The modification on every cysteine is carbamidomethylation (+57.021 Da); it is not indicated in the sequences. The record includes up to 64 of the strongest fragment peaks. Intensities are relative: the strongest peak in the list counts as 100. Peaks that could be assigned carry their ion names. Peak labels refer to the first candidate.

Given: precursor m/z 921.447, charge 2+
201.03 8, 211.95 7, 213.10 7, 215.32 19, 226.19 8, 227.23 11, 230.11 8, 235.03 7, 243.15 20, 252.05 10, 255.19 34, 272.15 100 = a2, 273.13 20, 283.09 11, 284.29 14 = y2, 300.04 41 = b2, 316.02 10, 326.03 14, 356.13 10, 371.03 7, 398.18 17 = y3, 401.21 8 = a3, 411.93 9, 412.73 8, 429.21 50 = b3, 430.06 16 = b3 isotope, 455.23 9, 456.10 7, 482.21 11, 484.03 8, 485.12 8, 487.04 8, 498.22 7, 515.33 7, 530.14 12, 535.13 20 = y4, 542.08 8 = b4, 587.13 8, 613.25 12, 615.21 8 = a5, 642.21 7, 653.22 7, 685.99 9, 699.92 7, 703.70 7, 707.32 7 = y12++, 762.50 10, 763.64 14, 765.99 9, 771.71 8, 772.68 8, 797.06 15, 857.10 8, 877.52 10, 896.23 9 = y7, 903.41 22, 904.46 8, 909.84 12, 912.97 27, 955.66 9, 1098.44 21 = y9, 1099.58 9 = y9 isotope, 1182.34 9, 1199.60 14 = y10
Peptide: WIEITTSDVFDHNHK
Confidence in the match: 99%
Next best: none close
Bonds covered: 9 of 14 | Organism: Bacillus subtilis | Order not fixed by the main ion series: W1-I2, S7-D8, V9-D11, H14-K15

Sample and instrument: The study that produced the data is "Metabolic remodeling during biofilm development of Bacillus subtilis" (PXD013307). Species of origin: Bacillus subtilis subsp. subtilis NCIB 3610 = ATCC 6051 = DSM 10. Proteolysis was carried out with trypsin. Fragmented using HCD. Fragment m/z values are accurate only to about 0.5.